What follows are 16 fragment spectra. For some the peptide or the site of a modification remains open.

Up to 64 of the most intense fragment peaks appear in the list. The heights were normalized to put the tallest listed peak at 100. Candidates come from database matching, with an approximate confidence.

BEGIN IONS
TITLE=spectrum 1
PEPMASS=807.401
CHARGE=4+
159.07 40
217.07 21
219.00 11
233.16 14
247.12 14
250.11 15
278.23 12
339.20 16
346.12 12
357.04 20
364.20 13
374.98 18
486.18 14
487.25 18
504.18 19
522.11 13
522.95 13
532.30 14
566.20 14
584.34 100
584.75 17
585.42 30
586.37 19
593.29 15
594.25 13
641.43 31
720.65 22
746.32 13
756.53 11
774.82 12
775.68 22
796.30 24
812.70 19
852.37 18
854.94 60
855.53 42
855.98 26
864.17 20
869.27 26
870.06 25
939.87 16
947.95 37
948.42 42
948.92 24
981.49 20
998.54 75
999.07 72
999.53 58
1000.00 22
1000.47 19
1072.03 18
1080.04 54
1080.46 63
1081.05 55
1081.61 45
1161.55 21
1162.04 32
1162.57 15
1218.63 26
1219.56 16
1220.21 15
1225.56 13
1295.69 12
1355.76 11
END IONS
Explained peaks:
487.25: y4
584.34: y5 +P
796.30: y7 +PD
981.49: y8 +K[Carbamidomethyl]
854.94: y14^2
948.42: y16^2 +SV
998.54: y17^2 +T
1080.46: y18^2 +Y
720.65: y18^3
1162.04: y19^2 +Y
774.82: y19^3
1218.63: y20^2 +N
159.07: b2 +AS
374.98: b4 +TD
522.11: b5 +F
357.04: b4-18
504.18: b5-18
593.29: a6
Peptide call: ASTDFVGLNYYTSVFSNHLEK[Carbamidomethyl]PDPSKPR
Certainty: 0.50
Also possible: ASTDFVGLNYYTSVFSNH[Carbamidomethyl]LEKPDPSKPR 0.10; ASTDFVGLNYYTSVFSNHLEKPD[Carbamidomethyl]PSKPR 0.05; another sequence or form 0.35
Localization is not certain.

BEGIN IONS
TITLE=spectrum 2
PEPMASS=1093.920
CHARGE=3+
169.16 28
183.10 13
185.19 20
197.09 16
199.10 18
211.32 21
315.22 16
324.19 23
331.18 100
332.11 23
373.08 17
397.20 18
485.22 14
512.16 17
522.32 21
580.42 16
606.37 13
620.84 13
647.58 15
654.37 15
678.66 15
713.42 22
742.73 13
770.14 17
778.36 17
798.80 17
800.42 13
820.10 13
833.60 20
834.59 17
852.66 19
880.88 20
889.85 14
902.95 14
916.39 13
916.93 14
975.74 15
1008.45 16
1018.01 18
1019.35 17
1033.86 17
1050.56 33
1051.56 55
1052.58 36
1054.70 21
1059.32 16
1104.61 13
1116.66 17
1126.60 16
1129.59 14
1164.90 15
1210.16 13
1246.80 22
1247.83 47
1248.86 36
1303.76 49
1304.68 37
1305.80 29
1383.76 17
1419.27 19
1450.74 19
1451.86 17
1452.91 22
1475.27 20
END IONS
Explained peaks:
331.18: y3 +PSK
654.37: y6 +PLI
852.66: y8 +PT
1050.56: y10 +PT
1246.80: y12 +PV
1303.76: y13 +G
1450.74: y14 +F
1054.70: b10
833.60: b17^2
678.66: b20^3 +YFG
1475.27: b29^2
185.19: a2
1304.68: y13+i
1451.86: y14+i
Peptide call: LVGFHGKEDAAIDALGAYFGPVPTPTPLIPSK via the M+1 peak
Certainty: 0.90
Also possible: none
Cleavages seen: 9 of 31
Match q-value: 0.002
Order not fixed by the main ion series: L1-A10, A11-A17, P21-V22, P23-T24, P25-T26, P27-I29, P30-K32

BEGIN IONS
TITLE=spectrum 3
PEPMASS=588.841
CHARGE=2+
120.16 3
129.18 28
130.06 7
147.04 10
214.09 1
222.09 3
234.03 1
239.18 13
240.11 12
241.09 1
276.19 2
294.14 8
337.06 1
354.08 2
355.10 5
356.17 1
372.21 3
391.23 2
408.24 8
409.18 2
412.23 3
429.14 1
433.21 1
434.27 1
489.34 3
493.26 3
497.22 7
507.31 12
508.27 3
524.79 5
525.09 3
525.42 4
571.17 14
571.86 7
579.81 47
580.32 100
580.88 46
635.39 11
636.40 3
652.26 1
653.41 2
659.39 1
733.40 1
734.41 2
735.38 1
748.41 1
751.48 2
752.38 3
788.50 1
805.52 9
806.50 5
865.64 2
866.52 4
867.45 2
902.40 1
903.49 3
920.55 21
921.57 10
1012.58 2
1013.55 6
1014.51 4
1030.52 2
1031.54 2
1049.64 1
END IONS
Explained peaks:
147.04: y1 +K
294.14: y2 +F
408.24: y3 +N
507.31: y4 +V
635.39: y5 +K
805.52: y7 +GI
920.55: y8 +N[Deamidated]
524.79: y9^2 +K
372.21: b3 +QKN[Deamidated]
1030.52: b9
129.18: y1-18
391.23: y3-17
489.34: y4-18
903.49: y8-17
239.18: b2-18
355.10: b3-17
412.23: b4-17
752.38: b7-17
866.52: b8-17
1013.55: b9-17
580.32: precursor-18^2
120.16: immonium F
356.17: b3-17+i
409.18: y3+i
508.27: y4+i
636.40: y5+i
806.50: y7+i
867.45: b8-17+i
921.57: y8+i
1014.51: b9-17+i
Peptide call: QKN[Deamidated]GIKVNFK
Certainty: 0.99
Also possible: none
Cleavages seen: 8 of 9
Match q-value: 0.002
Order not fixed by the main ion series: G4-I5

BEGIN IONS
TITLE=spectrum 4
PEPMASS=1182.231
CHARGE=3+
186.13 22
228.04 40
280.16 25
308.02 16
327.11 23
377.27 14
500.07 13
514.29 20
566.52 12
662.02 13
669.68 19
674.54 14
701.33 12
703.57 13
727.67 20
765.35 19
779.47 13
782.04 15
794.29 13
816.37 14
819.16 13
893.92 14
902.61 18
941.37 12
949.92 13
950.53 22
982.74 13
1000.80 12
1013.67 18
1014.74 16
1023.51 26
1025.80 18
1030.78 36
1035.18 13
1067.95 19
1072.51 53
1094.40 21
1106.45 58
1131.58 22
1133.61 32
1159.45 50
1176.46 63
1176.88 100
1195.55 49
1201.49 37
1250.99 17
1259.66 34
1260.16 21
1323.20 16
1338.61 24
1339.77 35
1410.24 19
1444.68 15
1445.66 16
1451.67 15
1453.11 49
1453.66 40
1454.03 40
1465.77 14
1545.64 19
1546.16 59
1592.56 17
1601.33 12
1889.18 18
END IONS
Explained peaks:
377.27: y3 +TEK
765.35: y6 +NHH
1072.51: y9 +GLH
1201.49: y10 +E
1338.61: y11 +H
669.68: y11^2
1451.67: y12 +L
949.92: y16^2
1023.51: y17^2 +F
1159.45: y20^2 +GNT
1195.55: y21^2 +A
1259.66: y22^2 +E
1453.11: y25^2 +SNW
1546.16: y26^2 +K[Carbamidomethyl]
1030.78: y26^3
1106.45: y28^3 +VQ
228.04: b2 +LN
327.11: b3 +V
782.04: b20^3
1133.61: b29^3
514.29: y4 or b8^2
941.37: y16-17^2 or y16-18^2
1250.99: y22-17^2 or y22-18^2
1176.46: precursor-18^3
Peptide call: LNVQK[Carbamidomethyl]SNWEAGNTFTC[Carbamidomethyl]SVLHEGLHNHHTEK
Certainty: 0.85
Also possible: another sequence or form 0.15
Cleavages seen: 16 of 29
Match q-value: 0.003
Order not fixed by the main ion series: L1-N2, S6-W8, G11-T13, T15-V18, G22-H24, N25-H27, T28-E29

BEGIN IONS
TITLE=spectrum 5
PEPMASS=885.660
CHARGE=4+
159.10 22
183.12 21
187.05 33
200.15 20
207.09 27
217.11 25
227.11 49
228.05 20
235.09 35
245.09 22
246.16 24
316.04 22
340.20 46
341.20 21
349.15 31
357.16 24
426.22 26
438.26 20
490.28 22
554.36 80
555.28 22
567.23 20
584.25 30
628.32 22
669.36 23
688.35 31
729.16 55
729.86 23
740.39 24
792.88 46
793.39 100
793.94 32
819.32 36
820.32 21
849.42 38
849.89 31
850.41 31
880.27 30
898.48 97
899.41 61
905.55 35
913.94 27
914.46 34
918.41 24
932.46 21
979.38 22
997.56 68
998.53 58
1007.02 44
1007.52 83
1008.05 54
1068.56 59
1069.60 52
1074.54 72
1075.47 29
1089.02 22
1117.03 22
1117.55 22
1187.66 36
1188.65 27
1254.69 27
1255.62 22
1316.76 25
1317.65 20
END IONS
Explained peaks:
554.36: y4
669.36: y5 +D
740.39: y6 +A
898.48: y8 +GT
997.56: y9 +V
1068.56: y10 +A
1254.69: y12 +SV
792.88: y16^2
849.42: y17^2 +L
913.94: y18^2 +E
1007.02: y20^2 +GE
1117.03: y22^2 +GY
235.09: b2 +YA
349.15: b3 +N
688.35: b6 +PEI
819.32: b7 +M
932.46: b8 +I
217.11: b2-18
207.09: a2
555.28: y4+i
820.32: b7+i
899.41: y8+i
1255.62: y12+i
Peptide call: YANPEIMIMENGYGEELGASDSVAVGTADHNRK via the M+1 peak
Certainty: 0.50
Also possible: YANPEIMIMEN[Deamidated]GYGEELGASDSVAVGTADHNRK 0.15; another sequence or form 0.35
A deamidated peptide is hard to tell from a heavier isotope of the unmodified one.

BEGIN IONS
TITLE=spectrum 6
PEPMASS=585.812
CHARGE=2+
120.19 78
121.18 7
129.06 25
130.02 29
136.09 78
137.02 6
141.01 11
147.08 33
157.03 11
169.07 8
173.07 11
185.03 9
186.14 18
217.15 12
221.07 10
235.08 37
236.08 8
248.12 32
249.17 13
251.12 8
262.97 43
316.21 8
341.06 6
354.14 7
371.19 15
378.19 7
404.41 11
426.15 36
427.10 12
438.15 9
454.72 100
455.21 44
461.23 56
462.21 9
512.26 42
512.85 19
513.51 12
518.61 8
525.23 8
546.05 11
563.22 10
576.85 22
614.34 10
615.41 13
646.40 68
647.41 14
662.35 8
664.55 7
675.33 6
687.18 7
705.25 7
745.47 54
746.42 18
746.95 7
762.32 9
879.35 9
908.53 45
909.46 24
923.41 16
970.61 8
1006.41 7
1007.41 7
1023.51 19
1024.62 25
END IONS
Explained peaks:
147.08: y1 +K
248.12: y2 +T
461.23: y5 +GGV
646.40: y6 +K[Carbamidomethyl]
745.47: y7 +V
908.53: y8 +Y
454.72: y8^2
1023.51: y9 +D
512.26: y9^2
262.97: b2 +FD
426.15: b3 +Y
525.23: b4 +V
923.41: b8
1024.62: b9 +T
129.06: y1-18
130.02: y1-17
235.08: a2
576.85: precursor-18^2
136.09: immonium Y
427.10: b3+i
462.21: y5+i
647.41: y6+i
746.42: y7+i
909.46: y8+i
Peptide call: FDYVK[Carbamidomethyl]GGVTK
Certainty: 0.75
Also possible: another sequence or form 0.25

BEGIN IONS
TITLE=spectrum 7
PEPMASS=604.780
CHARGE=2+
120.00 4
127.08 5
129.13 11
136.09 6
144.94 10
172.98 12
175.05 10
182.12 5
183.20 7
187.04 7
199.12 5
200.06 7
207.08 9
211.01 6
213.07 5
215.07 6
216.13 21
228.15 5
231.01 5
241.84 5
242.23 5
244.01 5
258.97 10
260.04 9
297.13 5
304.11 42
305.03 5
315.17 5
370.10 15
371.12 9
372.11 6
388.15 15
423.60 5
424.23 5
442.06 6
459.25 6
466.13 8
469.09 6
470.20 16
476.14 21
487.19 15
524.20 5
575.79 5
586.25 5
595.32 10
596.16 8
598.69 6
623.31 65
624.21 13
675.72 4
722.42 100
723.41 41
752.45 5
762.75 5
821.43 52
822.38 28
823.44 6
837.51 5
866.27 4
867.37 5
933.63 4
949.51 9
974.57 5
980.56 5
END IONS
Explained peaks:
175.05: y1 +R
304.11: y2 +E
476.14: y4 +GD
623.31: y5 +F
722.42: y6 +V
821.43: y7 +V
949.51: y8 +Q
172.98: b2 +N[Deamidated]G
260.04: b3 +S
388.15: b4 +Q
487.19: b5 +V
586.25: b6 +V
370.10: b4-18
469.09: b5-18
470.20: b5-17
144.94: a2
120.00: immonium F
624.21: y5+i
723.41: y6+i
822.38: y7+i
Peptide call: N[Deamidated]GSQVVFGDER
Certainty: 0.99
Also possible: none
Cleavages seen: 8 of 10
Order not fixed by the main ion series: N1-G2, G8-D9

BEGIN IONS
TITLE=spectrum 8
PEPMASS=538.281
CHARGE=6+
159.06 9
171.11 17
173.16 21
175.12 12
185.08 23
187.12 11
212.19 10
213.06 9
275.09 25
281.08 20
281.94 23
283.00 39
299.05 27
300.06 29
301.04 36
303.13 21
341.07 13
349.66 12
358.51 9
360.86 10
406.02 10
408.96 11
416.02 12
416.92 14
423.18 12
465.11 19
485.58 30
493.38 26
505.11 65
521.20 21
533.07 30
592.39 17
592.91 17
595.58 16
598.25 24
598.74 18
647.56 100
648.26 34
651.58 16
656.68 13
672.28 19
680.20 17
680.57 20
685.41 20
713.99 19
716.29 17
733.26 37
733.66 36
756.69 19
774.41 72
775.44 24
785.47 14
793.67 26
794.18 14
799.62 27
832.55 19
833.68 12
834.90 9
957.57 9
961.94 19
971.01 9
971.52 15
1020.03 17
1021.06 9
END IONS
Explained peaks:
175.12: y1 +R
672.28: y6
785.47: y7 +I
832.55: y14^2
1020.03: y17^2 +VFE
680.57: y17^3
733.26: y19^3 +GT
212.19: b2-18
299.05: b3-18
647.56: y16^3 or y11^2
957.57: b9 or b18-18^2
Peptide call: QTSPPFGLEAGTVFELKEEGH[Carbamidomethyl]KIVGFHGR
Certainty: 0.30
Also possible: QTSPPFGLEAGTVFELKEEGHK[Carbamidomethyl]IVGFHGR 0.15; QTSPPFGLEAGTVFELK[Carbamidomethyl]EEGHKIVGFHGR 0.10; QTSPPFGLEAGTVFELKEE[Carbamidomethyl]GHKIVGFHGR 0.10; another sequence or form 0.35
Localization is not certain.

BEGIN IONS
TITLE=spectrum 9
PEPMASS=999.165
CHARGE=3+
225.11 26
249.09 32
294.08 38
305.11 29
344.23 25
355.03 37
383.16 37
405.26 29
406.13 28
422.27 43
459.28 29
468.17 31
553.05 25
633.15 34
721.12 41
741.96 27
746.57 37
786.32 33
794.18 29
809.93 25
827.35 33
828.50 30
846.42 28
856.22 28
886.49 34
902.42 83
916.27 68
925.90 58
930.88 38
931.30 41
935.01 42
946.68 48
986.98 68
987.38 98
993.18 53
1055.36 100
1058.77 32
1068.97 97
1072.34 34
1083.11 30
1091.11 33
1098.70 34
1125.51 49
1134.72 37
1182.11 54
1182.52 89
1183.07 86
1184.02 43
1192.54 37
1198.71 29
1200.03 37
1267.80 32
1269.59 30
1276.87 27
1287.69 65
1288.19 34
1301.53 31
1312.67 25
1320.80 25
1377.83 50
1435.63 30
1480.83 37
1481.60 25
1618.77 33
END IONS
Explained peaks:
294.08: y2 +FK
422.27: y3 +Q
746.57: y6 +NPI
1192.54: y10
1320.80: y11 +Q
1377.83: y12 +G
1480.83: b14
930.88: b18^2
987.38: b19^2 +L
1068.97: b20^2 +Y
1125.51: b21^2 +I
1182.52: b22^2 +N
405.26: y3-17
553.05: b16-18^3
993.18: precursor-18^3
Peptide call: SGALSMTRDETPFSHGQGLYINPIQFK via the M+1 peak
Certainty: 0.90
Also possible: none
Cleavages seen: 11 of 26
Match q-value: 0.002
Order not fixed by the main ion series: S1-S14, P23-I24, F26-K27

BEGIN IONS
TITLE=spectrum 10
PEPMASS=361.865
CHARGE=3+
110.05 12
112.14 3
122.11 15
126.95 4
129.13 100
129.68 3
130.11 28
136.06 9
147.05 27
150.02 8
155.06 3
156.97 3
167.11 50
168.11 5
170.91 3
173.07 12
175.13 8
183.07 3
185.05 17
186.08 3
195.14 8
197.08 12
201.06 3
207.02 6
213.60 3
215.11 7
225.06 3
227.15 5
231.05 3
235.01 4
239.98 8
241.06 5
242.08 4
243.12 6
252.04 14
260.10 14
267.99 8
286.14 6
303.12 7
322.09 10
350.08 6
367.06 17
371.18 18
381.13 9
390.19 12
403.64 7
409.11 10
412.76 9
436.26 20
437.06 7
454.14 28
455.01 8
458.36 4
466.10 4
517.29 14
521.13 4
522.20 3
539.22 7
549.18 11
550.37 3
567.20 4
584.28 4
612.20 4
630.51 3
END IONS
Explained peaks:
147.05: y1 +K
260.10: y2 +I
195.14: y3^2 +E
517.29: y4 +K
173.07: y4^3
252.04: b2 +H[Carbamidomethyl]G
367.06: b3 +D
454.14: b4 +S
567.20: b5 +L
412.76: b7^2 +KE
129.13: y1-18
243.12: y2-17
371.18: y3-18
549.18: b5-18
167.11: a1
455.01: b4+i
550.37: b5-18+i
Peptide call: H[Carbamidomethyl]GDSLKEIK
Certainty: 0.65
Also possible: HGD[Carbamidomethyl]SLKEIK 0.05; another sequence or form 0.30
Localization is not certain.

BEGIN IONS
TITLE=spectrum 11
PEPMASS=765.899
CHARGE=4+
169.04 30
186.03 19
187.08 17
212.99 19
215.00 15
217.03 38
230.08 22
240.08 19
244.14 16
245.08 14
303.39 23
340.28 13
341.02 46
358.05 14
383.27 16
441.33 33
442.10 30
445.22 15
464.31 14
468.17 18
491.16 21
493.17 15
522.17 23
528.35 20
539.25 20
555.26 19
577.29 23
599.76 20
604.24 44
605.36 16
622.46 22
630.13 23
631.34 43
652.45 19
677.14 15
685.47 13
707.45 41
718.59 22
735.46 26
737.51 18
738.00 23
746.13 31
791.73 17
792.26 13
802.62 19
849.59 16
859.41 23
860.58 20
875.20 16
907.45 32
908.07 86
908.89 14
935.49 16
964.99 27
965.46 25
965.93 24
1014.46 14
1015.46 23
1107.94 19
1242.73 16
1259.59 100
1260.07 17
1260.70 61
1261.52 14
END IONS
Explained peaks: nothing assigned
Peptide call: none found

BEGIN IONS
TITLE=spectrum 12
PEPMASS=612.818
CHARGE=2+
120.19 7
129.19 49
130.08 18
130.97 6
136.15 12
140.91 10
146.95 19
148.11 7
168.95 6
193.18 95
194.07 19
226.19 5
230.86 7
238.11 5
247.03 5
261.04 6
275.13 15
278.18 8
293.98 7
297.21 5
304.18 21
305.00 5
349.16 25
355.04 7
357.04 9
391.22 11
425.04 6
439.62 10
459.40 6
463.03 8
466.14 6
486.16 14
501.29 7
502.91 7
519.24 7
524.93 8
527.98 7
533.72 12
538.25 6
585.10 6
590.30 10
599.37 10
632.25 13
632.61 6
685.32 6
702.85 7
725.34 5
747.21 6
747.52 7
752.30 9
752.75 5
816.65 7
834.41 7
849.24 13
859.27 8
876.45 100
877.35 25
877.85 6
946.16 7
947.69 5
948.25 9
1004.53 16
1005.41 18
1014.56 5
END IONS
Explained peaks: nothing assigned
Peptide call: unassigned

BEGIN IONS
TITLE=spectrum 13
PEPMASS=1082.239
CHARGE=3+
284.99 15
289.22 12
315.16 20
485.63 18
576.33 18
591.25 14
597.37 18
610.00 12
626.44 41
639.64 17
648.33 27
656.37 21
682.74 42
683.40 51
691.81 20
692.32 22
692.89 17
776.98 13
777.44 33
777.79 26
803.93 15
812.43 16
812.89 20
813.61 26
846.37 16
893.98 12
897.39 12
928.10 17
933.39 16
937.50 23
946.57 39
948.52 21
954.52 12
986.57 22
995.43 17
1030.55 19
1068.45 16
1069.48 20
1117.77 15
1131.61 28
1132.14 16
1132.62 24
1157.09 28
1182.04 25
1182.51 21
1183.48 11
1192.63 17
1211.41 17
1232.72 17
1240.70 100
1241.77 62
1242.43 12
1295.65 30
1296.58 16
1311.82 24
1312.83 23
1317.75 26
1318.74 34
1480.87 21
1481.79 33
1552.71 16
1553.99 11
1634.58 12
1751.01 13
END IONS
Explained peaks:
315.16: y3 +PAK
626.44: y6 +PLT
1030.55: y10
1240.70: y12 +PL
1311.82: y13 +A
656.37: y13^2
897.39: b9
954.52: b10 +G
1068.45: b11 +N
1295.65: b13 +LN
648.33: b13^2
691.81: b14^2 +S
1552.71: b16 +LG
776.98: b16^2
812.89: b17^2 +A
893.98: b18^2 +Y
597.37: a5
1241.77: y12+i
1296.58: b13+i
1312.83: y13+i
Peptide call: IIGFH[Carbamidomethyl]GSAGGNLNSLGAYFAPLTTTTPLTPAK
Certainty: 0.65
Also possible: another sequence or form 0.35

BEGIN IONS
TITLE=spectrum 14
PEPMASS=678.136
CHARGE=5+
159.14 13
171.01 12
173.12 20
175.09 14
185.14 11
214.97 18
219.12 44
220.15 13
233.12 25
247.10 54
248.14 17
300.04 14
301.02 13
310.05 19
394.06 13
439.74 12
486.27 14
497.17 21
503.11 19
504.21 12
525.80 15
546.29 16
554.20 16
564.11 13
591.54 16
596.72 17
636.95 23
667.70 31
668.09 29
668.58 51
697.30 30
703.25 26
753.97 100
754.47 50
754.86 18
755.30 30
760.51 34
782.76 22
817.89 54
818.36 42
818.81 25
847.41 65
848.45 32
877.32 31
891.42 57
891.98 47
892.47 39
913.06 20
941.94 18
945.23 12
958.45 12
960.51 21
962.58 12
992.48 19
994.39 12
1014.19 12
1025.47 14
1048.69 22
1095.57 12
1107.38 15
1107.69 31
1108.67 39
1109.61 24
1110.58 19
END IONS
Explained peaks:
992.48: y8
668.09: y12^2
753.97: y14^2 +TA
503.11: y14^3
877.32: y16^2 +FV
941.94: y17^2 +E
817.89: b13^2
891.42: b14^2 +F
185.14: a2
310.05: y2 or b3-17
Peptide call: DPNEKRDH[Carbamidomethyl]MVLLEFVTAAGITHGMDELYK
Certainty: 0.10
Also possible: DPNEK[Carbamidomethyl]RDHMVLLEFVTAAGITHGMDELYK 0.10; DPNEKRDHM[Carbamidomethyl]VLLEFVTAAGITHGMDELYK 0.05; another sequence or form 0.75
Localization is not certain.

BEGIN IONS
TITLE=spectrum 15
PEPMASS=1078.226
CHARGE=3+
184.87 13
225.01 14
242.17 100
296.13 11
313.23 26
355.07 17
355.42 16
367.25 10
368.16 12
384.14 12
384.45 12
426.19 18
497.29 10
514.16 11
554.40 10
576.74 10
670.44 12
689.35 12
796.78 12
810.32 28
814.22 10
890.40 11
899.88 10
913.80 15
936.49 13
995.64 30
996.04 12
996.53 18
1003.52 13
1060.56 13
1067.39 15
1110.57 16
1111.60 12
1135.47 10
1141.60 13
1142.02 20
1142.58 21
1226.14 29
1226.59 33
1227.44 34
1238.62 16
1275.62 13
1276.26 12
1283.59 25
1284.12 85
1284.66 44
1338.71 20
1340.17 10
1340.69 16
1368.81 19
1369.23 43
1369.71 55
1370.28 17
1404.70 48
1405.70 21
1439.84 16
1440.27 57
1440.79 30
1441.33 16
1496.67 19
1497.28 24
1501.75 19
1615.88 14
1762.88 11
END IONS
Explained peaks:
810.32: y7
1110.57: y10 +N[Deamidated]GQ
1238.62: y11 +K
1615.88: y14 +DYV
1762.88: y15 +F
1226.14: y21^2
1284.12: y22^2 +D
1340.17: y23^2 +I
1368.81: y24^2 +G
1439.84: y26^2 +AA
1496.67: y27^2 +L
242.17: b2 +IQ
355.07: b3 +L
426.19: b4 +A
497.29: b5 +A
554.40: b6 +G
367.25: y3-18
368.16: y3-17
225.01: b2-17
995.64: y9 or y17^2
1111.60: y10+i
Peptide call: IQLAAGIDGIQYVQFDYVKN[Deamidated]GQPEQAPLR
Certainty: 0.55
Also possible: IQLAAGIDGIQYVQFDYVKNGQ[Deamidated]PEQAPLR 0.30; another sequence or form 0.15
Localization is not certain.

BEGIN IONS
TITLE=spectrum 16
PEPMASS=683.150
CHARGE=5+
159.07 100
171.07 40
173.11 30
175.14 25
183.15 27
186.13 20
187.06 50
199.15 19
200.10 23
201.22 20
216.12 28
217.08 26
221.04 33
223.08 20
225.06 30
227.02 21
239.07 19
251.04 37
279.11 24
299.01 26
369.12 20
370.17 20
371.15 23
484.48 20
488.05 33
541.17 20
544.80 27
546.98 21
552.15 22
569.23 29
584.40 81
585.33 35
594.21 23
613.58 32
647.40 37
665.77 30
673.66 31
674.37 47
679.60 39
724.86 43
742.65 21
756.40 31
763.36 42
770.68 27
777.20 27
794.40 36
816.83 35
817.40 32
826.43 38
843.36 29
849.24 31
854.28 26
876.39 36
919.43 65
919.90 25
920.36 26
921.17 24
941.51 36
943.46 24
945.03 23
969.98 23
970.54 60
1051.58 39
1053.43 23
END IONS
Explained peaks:
175.14: y1 +R
584.40: y5
1053.43: y9
876.39: y15^2
919.90: y16^2 +S
970.54: y17^2 +T
647.40: y17^3
756.40: y19^3 +YY
794.40: y20^3 +N
251.04: b5^2
763.36: b7 +DF
919.43: b9 +VG
945.03: b17-18^2
679.60: precursor-18^5
585.33: y5+i
Peptide call: LKASTDFVGLNYYTSVFSN[Deamidated]HLEKPDPSKPR
Certainty: 0.50
Also possible: LKASTDFVGLN[Deamidated]YYTSVFSNHLEKPDPSKPR 0.15; another sequence or form 0.35
Localization is not certain.

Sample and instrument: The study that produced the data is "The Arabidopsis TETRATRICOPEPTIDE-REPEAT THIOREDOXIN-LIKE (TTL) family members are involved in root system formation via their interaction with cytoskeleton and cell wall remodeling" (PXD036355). The sample was prepared from Arabidopsis thaliana. Protein digestion was performed with trypsin. The instrument used was Orbitrap Fusion. Low-resolution MS/MS; allow 0.5 m/z on fragment masses.